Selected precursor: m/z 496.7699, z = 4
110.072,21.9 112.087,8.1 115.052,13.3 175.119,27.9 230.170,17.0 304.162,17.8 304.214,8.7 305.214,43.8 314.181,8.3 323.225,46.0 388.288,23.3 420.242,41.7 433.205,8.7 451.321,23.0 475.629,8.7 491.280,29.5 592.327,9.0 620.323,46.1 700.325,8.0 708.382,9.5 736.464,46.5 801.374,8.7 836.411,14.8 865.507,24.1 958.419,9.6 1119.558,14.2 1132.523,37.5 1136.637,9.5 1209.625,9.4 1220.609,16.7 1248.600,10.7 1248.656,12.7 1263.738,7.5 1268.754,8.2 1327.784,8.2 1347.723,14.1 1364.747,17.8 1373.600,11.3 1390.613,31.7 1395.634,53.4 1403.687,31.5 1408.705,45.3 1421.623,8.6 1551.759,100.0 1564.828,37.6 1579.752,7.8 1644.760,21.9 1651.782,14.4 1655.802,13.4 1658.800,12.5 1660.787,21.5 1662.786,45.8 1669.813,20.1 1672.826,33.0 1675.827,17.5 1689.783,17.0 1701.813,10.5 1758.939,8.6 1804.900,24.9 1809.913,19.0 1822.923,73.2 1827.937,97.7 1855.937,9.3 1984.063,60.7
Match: [+304.2071]-DAEVERDEERK[+304.2071] - 0.99
Modifications: a TMTpro tag on the N-terminus and a TMTpro tag on K11
Error: -0.7 ppm
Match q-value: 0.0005
Observed mass: 1983.050 Da
Assignments: 112.087: immonium R-NH3; 304.214: y2++; 305.214: whole tag; 420.242: b1; 451.321: y1; 491.280: b2; 592.327: a3; 620.323: b3; 736.464: y3; 865.507: y4; 1119.558: b7; 1136.637: y6; 1220.609: a8; 1248.600: b8; 1248.656: y7-NH3; 1347.723: y8-NH3; 1364.747: y8; 1564.828: y10; 1984.063: precursor

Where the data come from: Species sampled: Homo sapiens. enzyme=trypsin. The instrument was Q Exactive HF-X. Peaks come from MaxQuant's processed lists, in which most multiply charged fragments are given as 1+.